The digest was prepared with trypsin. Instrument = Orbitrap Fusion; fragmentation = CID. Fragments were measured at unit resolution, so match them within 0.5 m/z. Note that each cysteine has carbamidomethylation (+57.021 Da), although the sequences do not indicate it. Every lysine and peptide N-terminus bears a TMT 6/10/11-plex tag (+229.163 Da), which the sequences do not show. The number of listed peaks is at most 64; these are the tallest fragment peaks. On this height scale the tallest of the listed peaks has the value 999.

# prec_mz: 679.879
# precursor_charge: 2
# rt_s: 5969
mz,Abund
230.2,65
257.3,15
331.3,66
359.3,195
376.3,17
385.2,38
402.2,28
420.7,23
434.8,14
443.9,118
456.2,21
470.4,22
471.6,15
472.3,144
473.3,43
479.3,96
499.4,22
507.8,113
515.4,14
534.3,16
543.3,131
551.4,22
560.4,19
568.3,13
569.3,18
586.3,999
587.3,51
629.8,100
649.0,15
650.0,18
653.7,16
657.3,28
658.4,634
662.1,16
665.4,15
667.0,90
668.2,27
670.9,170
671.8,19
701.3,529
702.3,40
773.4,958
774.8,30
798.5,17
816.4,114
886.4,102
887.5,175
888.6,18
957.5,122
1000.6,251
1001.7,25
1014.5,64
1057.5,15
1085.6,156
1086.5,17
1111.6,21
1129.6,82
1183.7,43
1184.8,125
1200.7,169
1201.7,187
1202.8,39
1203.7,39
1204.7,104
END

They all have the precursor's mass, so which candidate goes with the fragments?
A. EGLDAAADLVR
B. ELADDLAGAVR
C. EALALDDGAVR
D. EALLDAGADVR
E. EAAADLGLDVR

Chosen: B (ELADDLAGAVR). Matched b and y fragment ions: 5 for A, 17 for B, 9 for C, 6 for D and 4 for E.

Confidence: firm, 99%
Fragment ions: 331.3 = a(1), 359.3 = b(1), 385.2 = y(4)-17, 402.2 = y(4), 456.2 = y(5)-17, 472.3 = b(2), 543.3 = b(3), 586.3 = y(6), 587.3 = y(6) isotope, 658.4 = b(4), 670.9 = p-18^2, 701.3 = y(7), 702.3 = y(7) isotope, 773.4 = b(5), 816.4 = y(8), 886.4 = b(6), 887.5 = y(9), 888.6 = y(9) isotope, 957.5 = b(7), 1000.6 = y(10), 1001.7 = y(10) isotope, 1014.5 = b(8), 1085.6 = b(9), 1086.5 = b(9) isotope, 1184.8 = b(10)